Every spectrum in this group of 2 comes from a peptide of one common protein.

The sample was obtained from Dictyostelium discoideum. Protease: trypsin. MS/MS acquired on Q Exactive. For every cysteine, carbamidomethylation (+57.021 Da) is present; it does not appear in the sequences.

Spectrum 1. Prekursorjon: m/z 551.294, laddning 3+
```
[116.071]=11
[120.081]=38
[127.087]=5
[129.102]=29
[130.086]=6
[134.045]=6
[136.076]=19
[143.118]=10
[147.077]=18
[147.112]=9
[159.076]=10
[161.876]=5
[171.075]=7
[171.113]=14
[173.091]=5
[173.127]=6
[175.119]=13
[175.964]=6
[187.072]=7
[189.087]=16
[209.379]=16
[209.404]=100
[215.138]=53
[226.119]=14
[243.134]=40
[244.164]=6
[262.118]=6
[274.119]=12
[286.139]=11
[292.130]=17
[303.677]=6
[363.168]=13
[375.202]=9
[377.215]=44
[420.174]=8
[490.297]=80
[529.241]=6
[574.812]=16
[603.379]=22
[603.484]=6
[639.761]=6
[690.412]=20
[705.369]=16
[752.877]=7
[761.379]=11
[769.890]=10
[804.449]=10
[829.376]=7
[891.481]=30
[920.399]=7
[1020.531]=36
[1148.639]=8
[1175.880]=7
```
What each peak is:
175.119 → y1 +R
377.215 → y3 +TT
490.297 → y4 +I
603.379 → y5 +I
690.412 → y6 +S
804.449 → y7 +N
891.481 → y8 +S
1020.531 → y9 +E
1148.639 → y10 +K
574.812 → y10++
705.369 → y12++ +FN
769.890 → y13++ +E
243.134 → b2 +IE
761.379 → b6
215.138 → a2
262.118 → int FN
120.081 → F immonium
Proposed sequence: IEFNKESNSIITTR (prob. 0.99)

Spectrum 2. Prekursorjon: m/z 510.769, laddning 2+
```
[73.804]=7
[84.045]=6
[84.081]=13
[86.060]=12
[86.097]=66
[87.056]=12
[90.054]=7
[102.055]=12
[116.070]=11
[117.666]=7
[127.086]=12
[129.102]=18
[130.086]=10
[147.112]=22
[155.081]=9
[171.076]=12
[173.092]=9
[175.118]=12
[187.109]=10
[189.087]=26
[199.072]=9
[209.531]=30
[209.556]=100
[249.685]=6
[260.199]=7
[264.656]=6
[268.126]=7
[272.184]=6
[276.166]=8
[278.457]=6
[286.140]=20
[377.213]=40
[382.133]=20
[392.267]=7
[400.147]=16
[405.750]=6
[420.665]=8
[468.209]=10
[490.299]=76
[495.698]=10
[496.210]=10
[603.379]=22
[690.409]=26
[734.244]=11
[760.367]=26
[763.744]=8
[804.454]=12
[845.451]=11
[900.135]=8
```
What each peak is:
175.118 → y1 +R
276.166 → y2 +T
377.213 → y3 +T
490.299 → y4 +I
603.379 → y5 +I
690.409 → y6 +S
804.454 → y7 +N
199.072 → b2-H2O
400.147 → b4-H2O
102.055 → a1
189.087 → a2
84.045 → E-H2O immonium
86.097 → L/I immonium
87.056 → N immonium
Proposed sequence: ESNSIITTR (prob. 0.99)

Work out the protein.
Uncharacterized protein (DDB_G0286307, Q54LY3).

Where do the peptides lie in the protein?
IEFNKESNSIITTR (68-81), ESNSIITTR (73-81).

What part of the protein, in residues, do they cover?
That is 14 of 231 residues, so 6%.